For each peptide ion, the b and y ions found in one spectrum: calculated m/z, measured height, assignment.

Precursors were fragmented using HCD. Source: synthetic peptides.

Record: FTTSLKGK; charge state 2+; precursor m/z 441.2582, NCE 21
147.113 0.065 (y(1))
204.134 0.049 (y(2))
249.123 0.455 (b(2))
317.200 0.093 (y(6)++)
332.229 0.038 (y(3))
367.724 0.090 (y(7)++)
445.313 0.053 (y(4))
532.345 0.157 (y(5))
633.393 1.000 (y(6))
734.441 0.220 (y(7))

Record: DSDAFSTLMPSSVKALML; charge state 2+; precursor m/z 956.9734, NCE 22
263.142 0.300 (y(2))
318.093 0.026 (b(3))
376.226 0.026 (y(3))
389.130 0.094 (b(4))
447.264 0.017 (y(4))
536.199 0.150 (b(5))
575.359 0.123 (y(5))
623.231 0.069 (b(6))
674.427 0.017 (y(6))
724.278 0.046 (b(7))
761.459 0.018 (y(7))
762.912 0.021 (y(14)++)
769.364 0.253 (b(15)++)
825.906 0.330 (b(16)++)
837.362 0.235 (b(8))
855.944 0.026 (y(16)++)
891.426 0.459 (b(17)++)
945.544 1.000 (y(9))
968.403 0.402 (b(9))
1076.584 0.379 (y(10))
1189.668 0.100 (y(11))
1290.716 0.068 (y(12))
1338.588 0.023 (b(13))
1377.748 0.114 (y(13))
1524.816 0.022 (y(14))
1537.720 0.064 (b(15))
1650.804 0.128 (b(16))

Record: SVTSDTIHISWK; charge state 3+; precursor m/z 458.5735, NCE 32
147.113 0.691 (y(1))
187.108 0.865 (b(2))
288.155 0.036 (b(3))
333.192 0.320 (y(2))
335.687 0.213 (y(5)++)
392.229 0.099 (y(6)++)
420.224 0.828 (y(3))
442.753 0.202 (y(7)++)
500.267 0.292 (y(8)++)
533.308 0.526 (y(4))
543.783 0.565 (y(9)++)
594.306 0.429 (y(10)++)
670.367 1.000 (y(5))
783.451 0.303 (y(6))
884.499 0.297 (y(7))
999.526 0.450 (y(8))
1086.558 0.160 (y(9))

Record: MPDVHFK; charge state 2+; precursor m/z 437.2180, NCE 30
147.113 0.334 (y(1))
229.101 0.039 (b(2))
294.181 0.226 (y(2))
323.171 0.025 (y(5)++)
344.127 0.047 (b(3))
371.698 1.000 (y(6)++)
431.240 0.256 (y(3))
530.309 0.301 (y(4))
580.255 0.048 (b(5))
645.336 0.420 (y(5))
742.388 0.911 (y(6))

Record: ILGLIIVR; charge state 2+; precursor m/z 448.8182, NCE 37
175.119 0.226 (y(1))
227.175 0.166 (b(2))
274.187 0.056 (y(2))
284.197 0.364 (b(3))
387.271 0.104 (y(3))
397.281 0.103 (b(4))
500.355 0.203 (y(4))
613.440 0.058 (y(5))
670.461 1.000 (y(6))
783.545 0.319 (y(7))

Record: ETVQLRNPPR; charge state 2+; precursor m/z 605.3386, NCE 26
175.119 0.138 (y(1))
231.098 0.119 (b(2))
369.224 0.508 (y(3))
483.267 0.170 (y(4))
540.817 1.000 (y(9)++)
727.410 0.155 (b(6))
841.453 0.602 (b(7))
1035.558 0.081 (b(9))

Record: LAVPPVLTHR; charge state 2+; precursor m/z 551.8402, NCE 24
175.119 0.006 (y(1))
185.128 0.094 (b(2))
284.197 0.053 (b(3))
312.178 0.003 (y(2))
361.719 0.016 (y(6)++)
381.250 0.011 (b(4))
410.245 1.000 (y(7)++)
413.226 0.005 (y(3))
459.780 0.088 (y(8)++)
495.298 0.003 (y(9)++)
526.310 0.005 (y(4))
577.371 0.002 (b(6))
625.378 0.004 (y(5))
690.455 0.002 (b(7))
722.431 0.052 (y(6))
819.484 0.237 (y(7))
918.552 0.009 (y(8))
928.561 0.001 (b(9))
989.589 0.002 (y(9))

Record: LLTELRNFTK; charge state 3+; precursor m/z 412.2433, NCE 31
147.113 0.219 (y(1))
227.175 0.084 (b(2))
248.160 0.117 (y(2))
389.732 0.178 (y(6)++)
454.253 0.098 (y(7)++)
504.777 1.000 (y(8)++)
561.319 0.514 (y(9)++)
665.373 0.036 (y(5))
726.451 0.023 (b(6))
778.457 0.112 (y(6))
907.500 0.098 (y(7))
1008.547 0.063 (y(8))

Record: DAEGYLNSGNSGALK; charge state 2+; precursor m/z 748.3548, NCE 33
147.113 0.140 (y(1))
187.071 0.786 (b(2))
260.197 0.119 (y(2))
316.114 0.222 (b(3))
331.234 0.067 (y(3))
373.135 0.430 (b(4))
388.255 0.166 (y(4))
475.287 0.193 (y(5))
536.199 0.180 (b(5))
589.330 0.079 (y(6))
646.352 0.326 (y(7))
649.283 0.056 (b(6))
655.323 0.020 (y(13)++)
733.384 0.571 (y(8))
847.427 1.000 (y(9))
960.511 0.871 (y(10))
1123.574 0.146 (y(11))
1180.596 0.326 (y(12))
1309.638 0.063 (y(13))

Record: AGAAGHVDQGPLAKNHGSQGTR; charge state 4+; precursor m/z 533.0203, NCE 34
129.066 0.616 (b(2))
175.119 0.178 (y(1))
200.103 0.521 (b(3))
282.648 0.076 (b(7)++)
328.162 0.240 (b(5))
371.683 0.142 (y(7)++)
422.562 0.378 (y(12)+++)
428.705 0.130 (y(8)++)
441.569 0.127 (y(13)+++)
461.247 0.110 (y(4))
465.220 0.103 (b(6))
492.752 0.291 (y(9)++)
528.271 0.515 (y(10)++)
548.279 0.106 (y(5))
584.813 0.230 (y(11)++)
601.307 0.400 (y(17)+++)
605.300 0.467 (y(6))
620.314 0.409 (y(18)+++)
633.339 0.386 (y(12)++)
643.993 0.493 (y(19)+++)
661.850 0.426 (y(13)++)
667.672 0.724 (y(20)+++)
679.316 0.132 (b(8))
686.679 1.000 (y(21)+++)
725.879 0.134 (y(14)++)
742.359 0.262 (y(7))
783.393 0.402 (y(15)++)
832.927 0.252 (y(16)++)
856.402 0.238 (y(8))
864.396 0.204 (b(10))

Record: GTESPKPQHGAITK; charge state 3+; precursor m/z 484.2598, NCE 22
147.113 0.035 (y(1))
159.076 0.232 (b(2))
248.160 0.010 (y(2))
288.119 0.034 (b(3))
313.685 0.057 (y(6)++)
361.245 0.012 (y(3))
375.151 0.074 (b(4))
413.209 0.011 (b(8)++)
426.240 0.066 (y(8)++)
481.738 0.095 (b(9)++)
489.303 0.120 (y(5))
490.288 0.054 (y(9)++)
510.249 0.028 (b(10)++)
538.814 0.563 (y(10)++)
545.767 0.012 (b(11)++)
582.330 0.825 (y(11)++)
602.309 0.028 (b(12)++)
626.362 0.049 (y(6))
646.852 1.000 (y(12)++)
652.833 0.049 (b(13)++)
825.410 0.034 (b(8))
851.473 0.067 (y(8))